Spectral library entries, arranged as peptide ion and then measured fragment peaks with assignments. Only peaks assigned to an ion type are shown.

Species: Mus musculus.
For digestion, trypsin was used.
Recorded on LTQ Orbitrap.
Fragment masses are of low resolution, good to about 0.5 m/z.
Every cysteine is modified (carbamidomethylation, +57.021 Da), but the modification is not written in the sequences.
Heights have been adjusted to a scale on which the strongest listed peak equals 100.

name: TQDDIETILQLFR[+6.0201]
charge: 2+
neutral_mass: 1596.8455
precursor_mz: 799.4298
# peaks
m/z 328.24 (I=24) <y2 or b3-NH3>
m/z 441.43 (I=33) <y3>
m/z 555.35 (I=10) <b5-H2O>
m/z 569.57 (I=51) <y4>
m/z 665.55 (I=5) <y5-NH3>
m/z 682.44 (I=100) <y5>
m/z 684.29 (I=30) <b6-H2O>
m/z 685.03 (I=22) <y11 2+>
m/z 702.33 (I=20) <b6>
m/z 790.49 (I=21) <precursor-H2O 2+>
m/z 896.72 (I=39) <y7>
m/z 916.41 (I=25) <b8>
m/z 1011.52 (I=33) <b9-H2O>
m/z 1025.69 (I=65) <y8>
m/z 1029.52 (I=32) <b9>
m/z 1157.73 (I=26) <b10>
m/z 1252.63 (I=9) <b11-H2O>
m/z 1253.85 (I=22) <y10>
m/z 1254.72 (I=12) <y10 isotope>
m/z 1270.57 (I=38) <b11>
m/z 1368.82 (I=32) <y11>
m/z 1417.67 (I=24) <b12>
Assignment confidence: 99%

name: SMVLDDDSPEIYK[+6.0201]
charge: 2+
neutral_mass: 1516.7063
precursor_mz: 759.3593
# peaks
m/z 316.40 (I=9) <y2>
m/z 431.28 (I=9) <b4>
m/z 650.49 (I=29) <y11 2+>
m/z 655.44 (I=23) <y5>
m/z 742.49 (I=100) <y6>
m/z 750.42 (I=22) <precursor-H2O 2+>
m/z 857.54 (I=9) <y7>
m/z 863.48 (I=6) <b8>
m/z 972.59 (I=22) <y8>
m/z 1087.76 (I=36) <y9>
m/z 1200.55 (I=35) <y10>
m/z 1202.35 (I=35) <b11>
m/z 1203.26 (I=13) <b11 isotope>
m/z 1299.83 (I=17) <y11>
m/z 1365.64 (I=12) <b12>
Assignment confidence: 99%

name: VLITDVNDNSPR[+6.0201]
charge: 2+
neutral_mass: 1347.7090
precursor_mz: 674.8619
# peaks
m/z 213.19 (I=9) <b2>
m/z 278.28 (I=14) <y2>
m/z 326.44 (I=5) <b3>
m/z 365.25 (I=13) <y3>
m/z 409.22 (I=2) <b4-H2O>
m/z 427.43 (I=6) <b4>
m/z 479.48 (I=12) <y4>
m/z 524.22 (I=5) <b5-H2O>
m/z 542.37 (I=12) <b5>
m/z 568.87 (I=74) <y10 2+>
m/z 577.38 (I=2) <y5-NH3>
m/z 594.52 (I=16) <y5>
m/z 595.48 (I=2) <y5 isotope>
m/z 623.46 (I=6) <b6-H2O>
m/z 641.26 (I=24) <b6>
m/z 642.33 (I=2) <b6 isotope>
m/z 665.86 (I=66) <precursor-H2O 2+>
m/z 690.40 (I=2) <y6-H2O>
m/z 708.56 (I=39) <y6>
m/z 755.51 (I=6) <b7>
m/z 790.46 (I=2) <y7-NH3>
m/z 807.53 (I=29) <y7>
m/z 870.50 (I=8) <b8>
m/z 905.52 (I=8) <y8-NH3>
m/z 922.63 (I=46) <y8>
m/z 966.48 (I=2) <b9-H2O>
m/z 967.55 (I=5) <b9-NH3>
m/z 984.51 (I=9) <b9>
m/z 1006.48 (I=9) <y9-NH3>
m/z 1023.53 (I=100) <y9>
m/z 1071.52 (I=17) <b10>
m/z 1118.59 (I=3) <y10-H2O>
m/z 1119.57 (I=5) <y10-NH3>
m/z 1136.83 (I=34) <y10>
m/z 1168.68 (I=2) <b11>
Assignment confidence: 99%

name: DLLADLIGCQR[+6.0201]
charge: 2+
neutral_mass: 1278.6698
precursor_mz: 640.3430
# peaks
m/z 201.23 (I=5) <a2>
m/z 211.29 (I=8) <b2-H2O>
m/z 229.15 (I=7) <b2>
m/z 292.15 (I=4) <y2-NH3>
m/z 309.37 (I=6) <y2>
m/z 452.30 (I=7) <y3-NH3>
m/z 469.51 (I=55) <y3 or y8 2+>
m/z 526.45 (I=97) <y4 or y9 2+>
m/z 622.30 (I=67) <y5-NH3>
m/z 752.43 (I=10) <y6>
m/z 754.48 (I=100) <b7>
m/z 811.49 (I=52) <b8>
m/z 812.33 (I=7) <b8 isotope>
m/z 867.23 (I=23) <y7>
m/z 938.58 (I=22) <y8>
m/z 953.46 (I=7) <b9-H2O>
m/z 971.37 (I=23) <b9>
m/z 1099.51 (I=10) <b10>
Assignment confidence: 99%